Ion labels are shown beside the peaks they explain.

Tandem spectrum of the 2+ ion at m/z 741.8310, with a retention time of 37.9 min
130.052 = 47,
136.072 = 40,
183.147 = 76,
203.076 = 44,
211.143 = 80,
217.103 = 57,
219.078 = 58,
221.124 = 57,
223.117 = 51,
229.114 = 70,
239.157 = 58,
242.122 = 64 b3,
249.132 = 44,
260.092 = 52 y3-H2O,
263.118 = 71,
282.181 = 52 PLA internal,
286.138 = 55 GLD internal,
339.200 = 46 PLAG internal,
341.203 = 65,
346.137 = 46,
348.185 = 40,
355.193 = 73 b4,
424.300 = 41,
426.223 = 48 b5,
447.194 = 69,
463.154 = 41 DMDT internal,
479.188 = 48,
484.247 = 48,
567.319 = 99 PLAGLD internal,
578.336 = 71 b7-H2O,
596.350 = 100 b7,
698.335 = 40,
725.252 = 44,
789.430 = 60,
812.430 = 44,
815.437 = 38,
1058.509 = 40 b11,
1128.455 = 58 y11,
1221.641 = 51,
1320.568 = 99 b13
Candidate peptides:
1) GSPLAGLDMDTFDSG: high
Mods: none
Elemental formula: C62H95N15O25S
Cleavages seen: 6 of 14
Taxon: Homo sapiens
Observed mass: 1481.647 Da
Order taken from the database: G1-P3, G6-L7, D8-T11, F12-D13, S14-G15

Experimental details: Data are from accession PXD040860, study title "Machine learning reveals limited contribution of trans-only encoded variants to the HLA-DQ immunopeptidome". Sample source (organism): Homo sapiens. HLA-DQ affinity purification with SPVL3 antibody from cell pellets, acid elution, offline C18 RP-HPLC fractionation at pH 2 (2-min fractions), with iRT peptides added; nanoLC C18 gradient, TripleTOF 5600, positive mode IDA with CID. Conditions of this sample: run type: fraction series; strain: IHW09043; material: HLA-homozygous B lymphoblastoid cells; medium: RPMI with 15% fetal bovine serum and sodium pyruvate; extract: HLA-DQ-bound peptides (SPVL3 antibody affinity eluate); fraction: RP-HPLC fraction 24. The peptides were not produced by a protease digestion step. The instrument in this experiment was TripleTOF 5600.